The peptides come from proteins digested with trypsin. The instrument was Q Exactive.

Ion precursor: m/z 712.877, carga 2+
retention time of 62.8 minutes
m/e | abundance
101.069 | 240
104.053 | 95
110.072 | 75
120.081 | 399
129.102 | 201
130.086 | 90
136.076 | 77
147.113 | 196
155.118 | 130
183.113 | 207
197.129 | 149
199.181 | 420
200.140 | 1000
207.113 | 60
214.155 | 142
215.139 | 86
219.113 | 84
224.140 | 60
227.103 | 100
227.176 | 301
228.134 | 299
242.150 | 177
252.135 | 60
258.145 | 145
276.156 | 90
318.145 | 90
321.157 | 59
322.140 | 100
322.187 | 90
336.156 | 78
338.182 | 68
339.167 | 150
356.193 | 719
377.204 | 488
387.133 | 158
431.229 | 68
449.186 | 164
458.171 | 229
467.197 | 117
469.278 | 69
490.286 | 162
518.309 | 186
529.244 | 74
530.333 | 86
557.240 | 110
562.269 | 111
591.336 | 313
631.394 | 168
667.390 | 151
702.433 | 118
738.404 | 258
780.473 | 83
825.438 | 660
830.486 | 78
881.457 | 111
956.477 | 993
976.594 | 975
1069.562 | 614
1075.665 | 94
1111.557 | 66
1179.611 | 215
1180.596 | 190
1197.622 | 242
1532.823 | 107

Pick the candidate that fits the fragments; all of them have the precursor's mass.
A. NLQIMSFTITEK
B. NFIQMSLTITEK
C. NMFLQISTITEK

Which one? A, NLQIMSFTITEK.

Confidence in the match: near certain, 99%
Annotation:
104.053: immonium M
120.081: immonium F
129.102: y1-H2O
130.086: y1-NH3
147.113: y1
197.129: internal TI-H2O
200.140: a2
214.155: internal LQ-CO
215.139: internal TI
228.134: b2
242.150: internal LQ
258.145: y2-H2O
276.156: y2
318.145: internal SFT-H2O
336.156: internal SFT
338.182: b3-H2O
339.167: b3-NH3
356.193: b3
377.204: y3
467.197: internal MSFT
469.278: b4
490.286: y4
591.336: y5
738.404: y6
825.438: y7
956.477: y8
1069.562: y9
1179.611: y10-H2O
1180.596: y10-NH3
1197.622: y10
Further peaks fit a co-eluting peptide: ILFAGTPEC[+57.0215]AVPVLHAIAQK, 3+, precursor 712.40. Ions: b2 227.176, y5 530.333, y6 667.390, y7 780.473, y9 976.594, y10 1075.665, y14 1532.823